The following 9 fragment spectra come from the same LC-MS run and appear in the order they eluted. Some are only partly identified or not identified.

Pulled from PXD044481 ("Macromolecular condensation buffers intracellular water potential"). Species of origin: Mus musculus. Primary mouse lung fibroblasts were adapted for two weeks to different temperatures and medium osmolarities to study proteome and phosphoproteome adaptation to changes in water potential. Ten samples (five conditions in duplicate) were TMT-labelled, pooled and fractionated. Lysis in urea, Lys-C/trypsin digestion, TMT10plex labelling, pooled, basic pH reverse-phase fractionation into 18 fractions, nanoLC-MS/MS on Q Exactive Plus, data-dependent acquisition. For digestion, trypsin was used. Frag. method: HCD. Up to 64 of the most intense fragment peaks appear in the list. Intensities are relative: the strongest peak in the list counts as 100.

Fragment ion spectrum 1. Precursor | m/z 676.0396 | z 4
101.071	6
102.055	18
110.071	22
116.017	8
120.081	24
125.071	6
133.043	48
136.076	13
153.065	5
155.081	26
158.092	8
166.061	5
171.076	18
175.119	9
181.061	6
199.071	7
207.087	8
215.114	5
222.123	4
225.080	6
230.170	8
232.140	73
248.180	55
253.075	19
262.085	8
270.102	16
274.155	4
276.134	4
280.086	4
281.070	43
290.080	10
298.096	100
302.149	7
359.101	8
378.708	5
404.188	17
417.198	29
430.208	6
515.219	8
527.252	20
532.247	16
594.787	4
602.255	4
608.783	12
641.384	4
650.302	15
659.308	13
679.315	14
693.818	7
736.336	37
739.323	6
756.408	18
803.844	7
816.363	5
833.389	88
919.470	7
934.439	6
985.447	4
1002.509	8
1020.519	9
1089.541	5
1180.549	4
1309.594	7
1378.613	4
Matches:
#1 [+229.1629]-C[+57.0215]HPGTGVDYTC[+57.0215]EC[+57.0215]TPGFQGDGR with an M+1 precursor: 0.99
Modified residues: a TMT 6/10/11-plex tag on the N-terminus, carbamidomethylation on C1, carbamidomethylation on C11 and carbamidomethylation on C13
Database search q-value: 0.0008
Ions assigned:
m/z 175.119: y_1 +R
m/z 232.140: y_2 +G
m/z 404.188: y_4 +GD
m/z 532.247: y_5 +Q
m/z 679.315: y_6 +F
m/z 736.336: y_7 +G
m/z 833.389: y_8 +P
m/z 417.198: y_8++
m/z 934.439: y_9 +T
m/z 608.783: b_9++
m/z 659.308: b_10++ +T
m/z 739.323: b_11++ +C[+57.0215]
m/z 803.844: b_12++ +E
m/z 158.092: y_1-NH3
m/z 215.114: y_2-NH3
m/z 515.219: y_5-NH3
m/z 816.363: y_8-NH3
m/z 650.302: b_10-H2O++
m/z 155.081: PG internal
m/z 262.085: TC[+57.0215] internal
m/z 276.134: FQ internal
m/z 290.080: C[+57.0215]E internal
m/z 302.149: PGF internal
m/z 430.208: PGFQ internal
m/z 602.255: PGFQGD internal
m/z 101.071: imm. Q
m/z 102.055: imm. E
m/z 110.071: imm. H
m/z 120.081: imm. F
m/z 133.043: imm. C(cam)
m/z 136.076: imm. Y
m/z 230.170: tag ion

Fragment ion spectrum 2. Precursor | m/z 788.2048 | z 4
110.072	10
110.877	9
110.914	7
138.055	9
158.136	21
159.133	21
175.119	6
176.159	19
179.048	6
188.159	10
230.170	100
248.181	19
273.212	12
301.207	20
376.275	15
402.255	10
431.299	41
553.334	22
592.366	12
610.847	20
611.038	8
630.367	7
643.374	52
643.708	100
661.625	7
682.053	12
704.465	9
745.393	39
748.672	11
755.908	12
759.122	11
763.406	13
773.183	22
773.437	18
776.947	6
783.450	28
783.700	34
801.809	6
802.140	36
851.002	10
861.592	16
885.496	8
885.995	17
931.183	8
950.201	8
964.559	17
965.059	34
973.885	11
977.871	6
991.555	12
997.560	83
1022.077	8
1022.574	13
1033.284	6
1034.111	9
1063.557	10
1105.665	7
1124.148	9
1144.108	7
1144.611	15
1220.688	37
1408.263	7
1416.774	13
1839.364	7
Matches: unassigned

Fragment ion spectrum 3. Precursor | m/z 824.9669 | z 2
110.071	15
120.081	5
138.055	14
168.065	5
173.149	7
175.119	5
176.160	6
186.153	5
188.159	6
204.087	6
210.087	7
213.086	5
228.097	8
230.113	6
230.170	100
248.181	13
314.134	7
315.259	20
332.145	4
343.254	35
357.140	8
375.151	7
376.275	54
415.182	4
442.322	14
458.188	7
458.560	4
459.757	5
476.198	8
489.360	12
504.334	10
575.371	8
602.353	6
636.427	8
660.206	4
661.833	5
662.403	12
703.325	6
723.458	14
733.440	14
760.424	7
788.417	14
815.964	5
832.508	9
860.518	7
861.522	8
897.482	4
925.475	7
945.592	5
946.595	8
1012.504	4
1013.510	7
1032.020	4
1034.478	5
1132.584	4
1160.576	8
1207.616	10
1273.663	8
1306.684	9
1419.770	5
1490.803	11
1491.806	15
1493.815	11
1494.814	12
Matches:
#1 [+229.1629]-LVC[+57.0215]GEHSFIK[+229.1629] with an M+1 precursor: 0.99
Modified residues: a TMT 6/10/11-plex tag on the N-terminus, carbamidomethylation on C3 and a TMT 6/10/11-plex tag on K10
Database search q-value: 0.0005
Ions assigned:
m/z 376.275: y_1 +K[+229.1629]
m/z 489.360: y_2 +I
m/z 636.427: y_3 +F
m/z 723.458: y_4 +S
m/z 860.518: y_5 +H
m/z 343.254: b_1 +[+229.1629]-L
m/z 442.322: b_2 +V
m/z 602.353: b_3 +C[+57.0215]
m/z 788.417: b_5 +GE
m/z 925.475: b_6 +H
m/z 1012.504: b_7 +S
m/z 315.259: a_1
m/z 760.424: a_5
m/z 897.482: a_6
m/z 110.071: imm. H
m/z 120.081: imm. F
m/z 230.170: tag ion
m/z 861.522: y_5 isotope
m/z 1013.510: b_7 isotope

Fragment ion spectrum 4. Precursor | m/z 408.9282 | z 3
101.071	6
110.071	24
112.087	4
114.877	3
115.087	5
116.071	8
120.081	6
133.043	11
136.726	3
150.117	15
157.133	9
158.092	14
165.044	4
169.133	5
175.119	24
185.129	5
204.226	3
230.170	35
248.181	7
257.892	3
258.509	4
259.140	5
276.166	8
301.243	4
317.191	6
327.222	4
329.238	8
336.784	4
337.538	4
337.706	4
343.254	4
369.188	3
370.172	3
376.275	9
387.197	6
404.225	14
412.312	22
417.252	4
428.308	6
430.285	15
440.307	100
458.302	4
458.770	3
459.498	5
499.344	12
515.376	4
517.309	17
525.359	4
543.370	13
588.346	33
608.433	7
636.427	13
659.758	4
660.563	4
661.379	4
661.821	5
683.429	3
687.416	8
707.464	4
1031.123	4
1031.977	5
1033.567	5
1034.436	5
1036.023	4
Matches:
#1 [+229.1629]-PLPVALQTR with an M+1 precursor: 0.99
Modified residues: a TMT 6/10/11-plex tag on the N-terminus
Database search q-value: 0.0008
Ions assigned:
m/z 175.119: y_1 +R
m/z 276.166: y_2 +T
m/z 404.225: y_3 +Q
m/z 517.309: y_4 +L
m/z 588.346: y_5 +A
m/z 687.416: y_6 +V
m/z 327.222: b_1 +[+229.1629]-P
m/z 440.307: b_2 +L
m/z 636.427: b_4 +PV
m/z 707.464: b_5 +A
m/z 158.092: y_1-NH3
m/z 259.140: y_2-NH3
m/z 387.197: y_3-NH3
m/z 412.312: a_2
m/z 608.433: a_4
m/z 157.133: AL-CO internal
m/z 185.129: AL internal
m/z 101.071: imm. Q
m/z 112.087: imm. R-NH3
m/z 230.170: tag ion

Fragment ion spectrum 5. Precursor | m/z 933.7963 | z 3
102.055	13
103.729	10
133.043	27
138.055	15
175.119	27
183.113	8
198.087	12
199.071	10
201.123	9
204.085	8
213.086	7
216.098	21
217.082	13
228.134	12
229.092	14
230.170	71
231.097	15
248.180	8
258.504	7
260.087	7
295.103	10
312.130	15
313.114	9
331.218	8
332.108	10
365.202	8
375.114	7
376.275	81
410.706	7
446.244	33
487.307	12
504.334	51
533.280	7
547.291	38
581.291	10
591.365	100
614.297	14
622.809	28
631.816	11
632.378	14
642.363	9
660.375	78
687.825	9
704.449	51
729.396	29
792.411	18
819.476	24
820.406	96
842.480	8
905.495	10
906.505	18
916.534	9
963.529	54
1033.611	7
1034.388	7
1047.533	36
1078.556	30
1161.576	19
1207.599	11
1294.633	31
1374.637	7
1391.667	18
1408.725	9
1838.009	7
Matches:
#1 [+229.1629]-TDTLC[+57.0215]LNNTEISEN[+0.9840]GSDLSQK[+229.1629] with an M+1 precursor: 0.90
Modified residues: a TMT 6/10/11-plex tag on the N-terminus, carbamidomethylation on C5, deamidation on N14 and a TMT 6/10/11-plex tag on K21
Ions assigned:
m/z 376.275: y_1 +K[+229.1629]
m/z 504.334: y_2 +Q
m/z 591.365: y_3 +S
m/z 704.449: y_4 +L
m/z 819.476: y_5 +D
m/z 906.505: y_6 +S
m/z 963.529: y_7 +G
m/z 1078.556: y_8 +N[+0.9840]
m/z 1207.599: y_9 +E
m/z 1294.633: y_10 +S
m/z 331.218: b_1 +[+229.1629]-T
m/z 446.244: b_2 +D
m/z 547.291: b_3 +T
m/z 660.375: b_4 +L
m/z 820.406: b_5 +C[+57.0215]
m/z 1047.533: b_7 +LN
m/z 1161.576: b_8 +N
m/z 1391.667: b_10 +TE
m/z 487.307: y_2-NH3
m/z 642.363: b_4-H2O
m/z 1374.637: b_10-NH3
m/z 632.378: a_4
m/z 792.411: a_5
m/z 183.113: IS-H2O internal
m/z 198.087: NT-H2O internal
m/z 199.071: DT-H2O internal
m/z 201.123: IS internal
m/z 213.086: TE-H2O internal
m/z 216.098: NT internal
m/z 217.082: DT internal
m/z 228.134: LN internal
m/z 229.092: NN internal
m/z 231.097: TE internal
m/z 260.087: N[+0.9840]GS internal
m/z 332.108: SEN[+0.9840] internal
m/z 375.114: N[+0.9840]GSD internal
m/z 102.055: imm. E
m/z 133.043: imm. C(cam)
m/z 230.170: tag ion

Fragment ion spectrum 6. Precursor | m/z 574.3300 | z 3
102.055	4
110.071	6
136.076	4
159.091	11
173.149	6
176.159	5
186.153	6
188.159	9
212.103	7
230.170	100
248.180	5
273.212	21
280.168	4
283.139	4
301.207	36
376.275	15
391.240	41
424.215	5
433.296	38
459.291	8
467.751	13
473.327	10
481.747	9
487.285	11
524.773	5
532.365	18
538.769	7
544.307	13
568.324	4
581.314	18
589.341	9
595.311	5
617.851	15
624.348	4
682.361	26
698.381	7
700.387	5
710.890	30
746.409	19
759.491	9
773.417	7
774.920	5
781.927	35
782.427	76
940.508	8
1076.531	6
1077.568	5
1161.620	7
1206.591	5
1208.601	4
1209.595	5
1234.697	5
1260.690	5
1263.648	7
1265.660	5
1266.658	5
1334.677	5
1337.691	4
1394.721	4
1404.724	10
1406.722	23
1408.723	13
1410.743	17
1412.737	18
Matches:
#1 [+229.1629]-AWGPGLEGGIVGK[+229.1629], carrying a sodium ion in place of a proton (+21.982 Da) at an undetermined site: 0.90
Ions assigned:
m/z 376.275: y_1 +K[+229.1629]
m/z 433.296: y_2 +G
m/z 532.365: y_3 +V
m/z 759.491: y_6 +GGI
m/z 589.341: y_10++
m/z 1234.697: y_11 +G
m/z 617.851: y_11++
m/z 710.890: y_12++ +W
m/z 301.207: b_1 +[+229.1629]-A
m/z 487.285: b_2 +W
m/z 544.307: b_3 +G
m/z 698.381: b_5 +PG
m/z 1076.531: b_9
m/z 273.212: a_1
m/z 459.291: a_2
m/z 568.324: p-H2O+++
m/z 212.103: GPG internal
m/z 159.091: imm. W
m/z 230.170: tag ion

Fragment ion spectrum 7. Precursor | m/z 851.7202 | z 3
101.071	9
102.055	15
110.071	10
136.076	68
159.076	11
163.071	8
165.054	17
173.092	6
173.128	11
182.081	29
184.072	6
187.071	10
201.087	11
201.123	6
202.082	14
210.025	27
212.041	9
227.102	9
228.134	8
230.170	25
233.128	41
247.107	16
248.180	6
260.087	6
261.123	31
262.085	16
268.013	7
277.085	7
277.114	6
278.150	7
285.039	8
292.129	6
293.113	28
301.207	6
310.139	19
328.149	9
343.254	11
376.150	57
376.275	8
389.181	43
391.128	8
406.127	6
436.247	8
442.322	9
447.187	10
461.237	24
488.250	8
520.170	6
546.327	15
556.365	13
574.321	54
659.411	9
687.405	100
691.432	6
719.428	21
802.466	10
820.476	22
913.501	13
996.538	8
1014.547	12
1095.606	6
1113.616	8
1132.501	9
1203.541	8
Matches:
#1 [+229.1629]-AC[+57.0215]LLPETVNM[+15.9949]EEYPYDAEY with an M+1 precursor: 0.70
#2 [+229.1629]-AC[+57.0215]LLPETVNMEEYP[+15.9949]YDAEY with an M+1 precursor: 0.20
The site of the modification is ambiguous.
Ions assigned under the best match:
m/z 182.081: y_1 +Y
m/z 301.207: b_1 +[+229.1629]-A
m/z 461.237: b_2 +C[+57.0215]
m/z 574.321: b_3 +L
m/z 687.405: b_4 +L
m/z 913.501: b_6 +PE
m/z 1014.547: b_7 +T
m/z 1113.616: b_8 +V
m/z 293.113: y_2-H2O
m/z 996.538: b_7-H2O
m/z 1095.606: b_8-H2O
m/z 546.327: a_3
m/z 659.411: a_4
m/z 310.139: PET-H2O internal
m/z 328.149: PET internal
m/z 376.150: PYD internal
m/z 391.128: NM[+15.9949]E internal
m/z 406.127: M[+15.9949]EE internal
m/z 447.187: PYDA internal
m/z 520.170: NM[+15.9949]EE internal
m/z 102.055: imm. E
m/z 136.076: imm. Y
m/z 230.170: tag ion

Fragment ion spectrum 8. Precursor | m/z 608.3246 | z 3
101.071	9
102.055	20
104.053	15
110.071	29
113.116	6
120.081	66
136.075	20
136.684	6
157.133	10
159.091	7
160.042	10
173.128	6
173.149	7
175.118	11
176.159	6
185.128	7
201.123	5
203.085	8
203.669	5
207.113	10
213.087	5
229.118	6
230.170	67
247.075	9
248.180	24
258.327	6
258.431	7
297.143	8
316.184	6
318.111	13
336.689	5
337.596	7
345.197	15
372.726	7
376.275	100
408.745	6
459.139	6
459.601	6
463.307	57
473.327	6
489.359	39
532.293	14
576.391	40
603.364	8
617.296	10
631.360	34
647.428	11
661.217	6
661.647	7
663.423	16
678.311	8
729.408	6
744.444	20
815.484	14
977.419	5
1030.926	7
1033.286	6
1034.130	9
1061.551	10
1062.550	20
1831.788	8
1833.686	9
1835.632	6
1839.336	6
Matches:
#1 [+229.1629]-TWTAADMAAQITRR with an M+2 precursor: 0.30
#2 something unlisted: 0.70
Ions assigned:
m/z 175.118: y_1 +R
m/z 744.444: y_6
m/z 372.726: y_6++
m/z 815.484: y_7 +A
m/z 1061.551: y_9 +DM
m/z 101.071: imm. Q
m/z 104.053: imm. M
m/z 159.091: imm. W
m/z 230.170: tag ion
m/z 1062.550: y_9 isotope

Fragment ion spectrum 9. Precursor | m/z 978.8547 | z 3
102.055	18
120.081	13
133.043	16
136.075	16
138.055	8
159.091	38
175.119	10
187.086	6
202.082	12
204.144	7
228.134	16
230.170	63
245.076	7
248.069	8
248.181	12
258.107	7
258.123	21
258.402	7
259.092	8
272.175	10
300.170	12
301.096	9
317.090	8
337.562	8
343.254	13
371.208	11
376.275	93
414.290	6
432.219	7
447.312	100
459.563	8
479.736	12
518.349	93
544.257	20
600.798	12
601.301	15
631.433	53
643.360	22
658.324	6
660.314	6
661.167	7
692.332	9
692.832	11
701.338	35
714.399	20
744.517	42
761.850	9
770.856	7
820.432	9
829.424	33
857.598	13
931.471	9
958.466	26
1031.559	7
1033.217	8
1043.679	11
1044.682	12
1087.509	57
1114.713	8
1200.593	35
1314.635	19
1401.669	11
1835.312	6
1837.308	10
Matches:
#1 [+229.1629]-LANDADEELNSC[+57.0215]SAVAWLILAAK[+229.1629] with an M+2 precursor: 0.99
Modified residues: a TMT 6/10/11-plex tag on the N-terminus, carbamidomethylation on C12 and a TMT 6/10/11-plex tag on K23
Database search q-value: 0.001
Ions assigned:
m/z 376.275: y_1 +K[+229.1629]
m/z 447.312: y_2 +A
m/z 518.349: y_3 +A
m/z 631.433: y_4 +L
m/z 744.517: y_5 +I
m/z 857.598: y_6 +L
m/z 1043.679: y_7 +W
m/z 1114.713: y_8 +A
m/z 343.254: b_1 +[+229.1629]-L
m/z 414.290: b_2 +A
m/z 643.360: b_4 +ND
m/z 714.399: b_5 +A
m/z 829.424: b_6 +D
m/z 958.466: b_7 +E
m/z 1087.509: b_8 +E
m/z 1200.593: b_9 +L
m/z 1314.635: b_10 +N
m/z 1401.669: b_11 +S
m/z 202.082: NS internal
m/z 228.134: LN internal
m/z 245.076: DE internal
m/z 248.069: SC[+57.0215] internal
m/z 258.123: AW internal
m/z 259.092: EE internal
m/z 272.175: WL-CO internal
m/z 300.170: WL internal
m/z 371.208: AWL internal
m/z 102.055: imm. E
m/z 133.043: imm. C(cam)
m/z 159.091: imm. W
m/z 230.170: tag ion
m/z 1044.682: y_7 isotope